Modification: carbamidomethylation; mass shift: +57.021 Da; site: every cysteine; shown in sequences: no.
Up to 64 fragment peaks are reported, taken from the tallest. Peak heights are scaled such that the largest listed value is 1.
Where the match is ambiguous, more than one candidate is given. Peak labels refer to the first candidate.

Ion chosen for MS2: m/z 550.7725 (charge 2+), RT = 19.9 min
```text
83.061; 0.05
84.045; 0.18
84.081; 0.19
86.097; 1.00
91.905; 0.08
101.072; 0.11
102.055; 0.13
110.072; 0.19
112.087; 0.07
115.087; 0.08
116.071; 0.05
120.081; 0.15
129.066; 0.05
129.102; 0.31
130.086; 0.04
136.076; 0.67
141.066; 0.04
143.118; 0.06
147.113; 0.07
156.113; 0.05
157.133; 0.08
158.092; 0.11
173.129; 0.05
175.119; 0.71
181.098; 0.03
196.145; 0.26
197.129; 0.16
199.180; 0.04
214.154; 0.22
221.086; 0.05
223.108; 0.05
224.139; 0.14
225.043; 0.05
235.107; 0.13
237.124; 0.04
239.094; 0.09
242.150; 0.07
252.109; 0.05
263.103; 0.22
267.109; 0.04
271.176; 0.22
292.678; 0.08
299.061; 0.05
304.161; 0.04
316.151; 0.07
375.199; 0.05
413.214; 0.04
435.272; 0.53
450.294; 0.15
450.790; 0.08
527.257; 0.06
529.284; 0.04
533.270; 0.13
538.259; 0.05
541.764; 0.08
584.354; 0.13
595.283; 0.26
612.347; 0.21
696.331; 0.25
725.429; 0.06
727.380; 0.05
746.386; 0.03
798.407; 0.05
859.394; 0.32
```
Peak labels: y1 +R (175.119); y2 +E (304.161); y3 +A (375.199); y4 +Y (538.259); y5 +G (595.283); y6 +T (696.331); y7 +Y (859.394); b2 +QL (242.150); y1-NH3 (158.092); b2-H2O (224.139); a1 (101.072); a2 (214.154); precursor-H2O²⁺ (541.764); internal YA (235.107); Imm-E-H2O (84.045); Imm-L/I (86.097); Imm-E (102.055); Imm-R-NH3 (112.087); Imm-Y (136.076)
Ranking: {"QLYTGYAER": "99%"}
Mods: none
Cleavages seen: 7 of 8
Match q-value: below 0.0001
Measured neutral mass: 1099.530 Da
Order not shown by the fragments: Q1-L2

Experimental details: The digest was prepared with trypsin. Fragmentation was carried out by HCD, with Q Exactive HF as the instrument.